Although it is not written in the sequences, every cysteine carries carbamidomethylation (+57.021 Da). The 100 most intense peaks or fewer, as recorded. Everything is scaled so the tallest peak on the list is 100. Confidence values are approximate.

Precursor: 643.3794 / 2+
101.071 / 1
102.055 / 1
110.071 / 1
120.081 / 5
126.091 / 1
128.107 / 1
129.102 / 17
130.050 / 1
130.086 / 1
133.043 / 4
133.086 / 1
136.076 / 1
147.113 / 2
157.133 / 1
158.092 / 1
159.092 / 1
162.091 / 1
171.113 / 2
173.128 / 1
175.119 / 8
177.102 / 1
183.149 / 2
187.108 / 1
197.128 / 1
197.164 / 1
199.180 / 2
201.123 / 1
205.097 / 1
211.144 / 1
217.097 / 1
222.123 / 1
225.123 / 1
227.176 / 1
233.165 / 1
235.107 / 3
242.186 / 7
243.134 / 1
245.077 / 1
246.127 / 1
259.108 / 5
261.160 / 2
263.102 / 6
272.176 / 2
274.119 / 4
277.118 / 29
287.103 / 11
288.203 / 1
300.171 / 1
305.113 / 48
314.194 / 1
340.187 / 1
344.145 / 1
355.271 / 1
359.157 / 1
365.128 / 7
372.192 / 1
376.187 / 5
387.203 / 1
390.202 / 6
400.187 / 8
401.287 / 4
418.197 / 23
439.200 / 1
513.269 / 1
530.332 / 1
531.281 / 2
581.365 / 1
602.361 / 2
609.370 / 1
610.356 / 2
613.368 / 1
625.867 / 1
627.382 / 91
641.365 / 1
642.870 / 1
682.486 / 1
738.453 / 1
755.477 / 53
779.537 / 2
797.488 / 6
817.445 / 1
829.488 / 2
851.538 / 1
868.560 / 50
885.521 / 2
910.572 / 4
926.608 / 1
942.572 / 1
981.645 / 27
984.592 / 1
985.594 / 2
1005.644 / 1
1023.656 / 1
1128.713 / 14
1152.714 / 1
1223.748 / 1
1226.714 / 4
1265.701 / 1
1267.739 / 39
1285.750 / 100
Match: [Acetyl]-DFLLKPELLR
Posterior probability: 65%
Neutral mass: 1284.744 Da
Interpreted peaks: [(102.055, "imm E"), (120.081, "imm F"), (130.050, "a1"), (158.092, "y1-17"), (175.119, "y1"), (199.180, "int. LL-28"), (225.123, "int. EL-18"), (227.176, "int. LL"), (233.165, "int. FL-28"), (242.186, "int. LK"), (243.134, "int. EL"), (261.160, "int. FL"), (277.118, "a2"), (287.103, "b2-18"), (288.203, "y2"), (305.113, "b2"), (314.194, "y5^2+"), (340.187, "int. PEL"), (355.271, "int. LLK"), (390.202, "a3"), (400.187, "b3-18"), (401.287, "y3"), (418.197, "b3"), (513.269, "b4-18"), (530.332, "y4"), (531.281, "b4"), (609.370, "y5-18"), (610.356, "y5-17"), (627.382, "y5"), (641.365, "b5-18"), (738.453, "y6-17"), (755.477, "y6"), (851.538, "y7-17"), (868.560, "y7"), (981.645, "y8"), (1128.713, "y9"), (1285.750, "precursor")]

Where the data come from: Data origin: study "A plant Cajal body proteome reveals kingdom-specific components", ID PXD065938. The origin of the sample is Nicotiana benthamiana. Sample details: material: leaf nuclear fractions and isolated Cajal bodies; extract: fluorescence-activated sorted nuclei and particles, crosslink reversed; method: label-free, Orbitrap Exploris 480, top20 HCD; pooled peak list. Enzyme: trypsin. Where isotope peaks gave a fragment's charge, it was converted to its singly charged m/z.